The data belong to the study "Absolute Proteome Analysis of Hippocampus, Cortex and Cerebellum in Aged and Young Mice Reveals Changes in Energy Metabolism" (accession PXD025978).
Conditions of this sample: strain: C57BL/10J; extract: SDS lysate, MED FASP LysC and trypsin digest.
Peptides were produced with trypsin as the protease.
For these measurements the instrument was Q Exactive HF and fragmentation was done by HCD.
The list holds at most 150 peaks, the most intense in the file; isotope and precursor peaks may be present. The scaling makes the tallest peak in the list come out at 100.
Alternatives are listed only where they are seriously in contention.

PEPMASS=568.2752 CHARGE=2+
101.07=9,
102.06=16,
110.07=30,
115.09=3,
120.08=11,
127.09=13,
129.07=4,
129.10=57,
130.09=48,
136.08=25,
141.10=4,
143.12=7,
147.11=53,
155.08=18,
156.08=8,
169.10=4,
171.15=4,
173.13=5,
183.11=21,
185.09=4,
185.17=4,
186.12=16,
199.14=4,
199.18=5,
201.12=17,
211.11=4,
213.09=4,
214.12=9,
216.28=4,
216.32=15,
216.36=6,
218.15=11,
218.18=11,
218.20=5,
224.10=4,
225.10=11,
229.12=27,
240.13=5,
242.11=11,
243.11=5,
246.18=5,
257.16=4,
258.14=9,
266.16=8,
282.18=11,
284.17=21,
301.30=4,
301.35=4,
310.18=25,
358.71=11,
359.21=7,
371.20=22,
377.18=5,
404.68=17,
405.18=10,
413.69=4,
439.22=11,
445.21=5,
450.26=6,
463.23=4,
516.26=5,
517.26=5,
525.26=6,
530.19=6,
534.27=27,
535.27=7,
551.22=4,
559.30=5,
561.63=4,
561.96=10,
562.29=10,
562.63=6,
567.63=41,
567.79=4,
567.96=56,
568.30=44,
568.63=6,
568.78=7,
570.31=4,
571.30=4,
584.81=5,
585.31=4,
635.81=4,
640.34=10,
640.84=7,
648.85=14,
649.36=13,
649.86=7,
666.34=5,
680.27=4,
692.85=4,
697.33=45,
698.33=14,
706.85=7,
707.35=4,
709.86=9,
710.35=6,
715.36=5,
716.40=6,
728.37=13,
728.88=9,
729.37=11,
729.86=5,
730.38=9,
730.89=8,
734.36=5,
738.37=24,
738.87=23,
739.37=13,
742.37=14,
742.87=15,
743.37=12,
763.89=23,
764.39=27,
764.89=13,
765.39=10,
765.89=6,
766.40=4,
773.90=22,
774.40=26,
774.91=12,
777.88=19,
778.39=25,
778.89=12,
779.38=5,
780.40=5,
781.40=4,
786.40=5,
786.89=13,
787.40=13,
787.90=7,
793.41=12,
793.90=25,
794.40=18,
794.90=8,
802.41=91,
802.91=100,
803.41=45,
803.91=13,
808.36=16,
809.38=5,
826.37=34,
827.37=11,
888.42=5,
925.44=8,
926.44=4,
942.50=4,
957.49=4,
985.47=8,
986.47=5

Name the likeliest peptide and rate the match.
1. (-17.03)-QVVEYYSHK	very high

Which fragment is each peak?
147.11 y1; 284.17 y2; 371.20 y3; 534.27 y4; 697.33 y5; 826.37 y6; 413.69 y6++; 925.44 y7; 211.11 b2; 310.18 b3; 439.22 b4; 129.10 y1-H2O; 130.09 y1-NH3; 266.16 y2-H2O; 516.26 y4-H2O; 808.36 y6-H2O; 404.68 y6-H2O++; 183.11 a2; 282.18 a3; 101.07 imm Q; 102.06 imm E; 110.07 imm H; 136.08 imm Y; 405.18 y6-H2O++ isotope; 535.27 y4 isotope; 698.33 y5 isotope; 827.37 y6 isotope; 926.44 y7 isotope

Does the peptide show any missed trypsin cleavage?
No site was missed.